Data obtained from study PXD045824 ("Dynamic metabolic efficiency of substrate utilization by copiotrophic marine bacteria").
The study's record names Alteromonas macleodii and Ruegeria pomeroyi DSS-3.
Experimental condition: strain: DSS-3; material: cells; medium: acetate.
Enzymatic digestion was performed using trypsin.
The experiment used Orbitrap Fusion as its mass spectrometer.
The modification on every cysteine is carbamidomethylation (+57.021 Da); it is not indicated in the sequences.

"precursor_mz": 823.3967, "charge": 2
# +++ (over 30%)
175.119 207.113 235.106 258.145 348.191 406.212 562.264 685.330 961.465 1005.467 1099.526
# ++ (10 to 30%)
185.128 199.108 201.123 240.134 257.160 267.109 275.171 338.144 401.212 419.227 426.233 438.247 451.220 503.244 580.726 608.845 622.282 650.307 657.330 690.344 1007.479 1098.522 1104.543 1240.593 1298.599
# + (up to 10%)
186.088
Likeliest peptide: AYLAEHPELSEMQK
Confidence: 0.99
PTMs: none | Theoretical neutral mass: 1644.7818 Da | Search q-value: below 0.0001 | Protein match: Uncharacterized protein (SPO1034, Q5LUL9) | Protein positions: 222-235 | Neutral mass: 1644.779 Da | Order not fixed by the main ion series: A1-Y2, P7-L9, S10-E11, Q13-K14
Explained peaks: 185.128 internal-LA | 201.123 internal-LS | 207.113 a2 | 235.106 b2 | 257.160 y2-H2O | 258.145 y2-NH3 | 267.109 internal-EH | 275.171 y2 | 338.144 internal-AEH | 348.191 b3 | 406.212 y3 | 419.227 b4 | 622.282 y5 | 657.330 a6 | 685.330 b6 | 961.465 y8 | 1098.522 y9 | 1240.593 b11 | 1298.599 y11